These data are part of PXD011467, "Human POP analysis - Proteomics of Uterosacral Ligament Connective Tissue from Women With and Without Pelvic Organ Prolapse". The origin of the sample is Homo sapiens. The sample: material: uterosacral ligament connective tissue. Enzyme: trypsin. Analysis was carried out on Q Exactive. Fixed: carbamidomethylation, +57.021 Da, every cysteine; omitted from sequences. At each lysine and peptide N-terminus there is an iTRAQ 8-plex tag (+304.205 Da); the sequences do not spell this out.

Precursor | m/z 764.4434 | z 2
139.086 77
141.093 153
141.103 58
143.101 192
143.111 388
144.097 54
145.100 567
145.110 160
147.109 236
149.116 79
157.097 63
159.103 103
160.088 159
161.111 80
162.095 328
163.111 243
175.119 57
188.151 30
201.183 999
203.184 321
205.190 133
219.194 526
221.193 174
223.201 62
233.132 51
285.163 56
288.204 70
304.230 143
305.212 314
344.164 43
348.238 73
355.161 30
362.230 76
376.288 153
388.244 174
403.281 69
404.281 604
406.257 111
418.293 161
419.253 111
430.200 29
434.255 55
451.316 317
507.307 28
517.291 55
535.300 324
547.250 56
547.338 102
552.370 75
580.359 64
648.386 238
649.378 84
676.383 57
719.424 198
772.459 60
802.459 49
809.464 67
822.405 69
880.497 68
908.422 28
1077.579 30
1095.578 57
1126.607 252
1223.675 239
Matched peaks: 451.316 = y1, 580.359 = y2, 809.464 = y4, 880.497 = y5, 406.257 = b1, 535.300 = b2, 648.386 = b3, 719.424 = b4, 1077.579 = b7, 517.291 = b2-H2O, 802.459 = b5-H2O, 507.307 = a2, 305.212 = intact tag
Candidate: TELATQEK - near certain, 99%
Modifications: only the fixed ones
Formula: C52[13C]14H114N16[15N]2O22
Calculated monoisotopic mass: 1526.8765 Da
Share of listed intensity explained: 18%
Backbone bonds with an ion: 6 of 7
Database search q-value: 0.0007
Protein: Plectin (PLEC, Q15149)
Taxon: Homo sapiens
Measured neutral mass: 1526.872 Da